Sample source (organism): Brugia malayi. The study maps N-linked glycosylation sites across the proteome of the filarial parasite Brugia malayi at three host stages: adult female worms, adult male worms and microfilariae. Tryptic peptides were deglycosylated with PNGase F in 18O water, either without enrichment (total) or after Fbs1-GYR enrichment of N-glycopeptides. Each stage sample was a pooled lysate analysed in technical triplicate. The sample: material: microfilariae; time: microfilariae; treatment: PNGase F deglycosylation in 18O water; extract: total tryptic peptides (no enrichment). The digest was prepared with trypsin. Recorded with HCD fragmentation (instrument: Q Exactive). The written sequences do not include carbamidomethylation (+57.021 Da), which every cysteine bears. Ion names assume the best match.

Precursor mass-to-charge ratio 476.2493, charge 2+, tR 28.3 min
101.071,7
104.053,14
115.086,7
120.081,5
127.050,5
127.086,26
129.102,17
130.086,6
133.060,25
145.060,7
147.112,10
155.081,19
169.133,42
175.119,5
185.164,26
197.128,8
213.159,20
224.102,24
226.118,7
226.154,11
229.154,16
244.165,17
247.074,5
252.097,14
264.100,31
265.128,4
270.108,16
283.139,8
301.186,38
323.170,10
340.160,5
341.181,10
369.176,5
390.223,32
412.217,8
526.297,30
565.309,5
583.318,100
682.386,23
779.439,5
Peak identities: 101.07 immonium Q, 127.09 internal GP-CO, 129.10 y1-H2O, 130.09 y1-NH3, 145.06 a2, 147.11 y1, 155.08 internal GP, 169.13 internal PV-CO, 197.13 internal PV, 226.12 internal PQ, 226.15 y2-H2O, 244.17 y2, 252.10 b3-H2O, 270.11 b3, 283.14 internal GPQ, 301.19 y3, 340.16 internal GPQG, 341.18 a4, 369.18 b4, 390.22 y8++, 412.22 y4-NH3, 526.30 y5, 583.32 y6, 682.39 y7, 779.44 y8
Shortlist:
- DGPVGPQGPK: 0.99
PTMs: none
Theoretical neutral mass: 950.4821 Da
Precursor error: +2.0 ppm
From protein: BMA-DPY-13 (bma-col-110.1, A0A0K0JS88)
Taxon: Brugia malayi
Neutral mass: 950.484 Da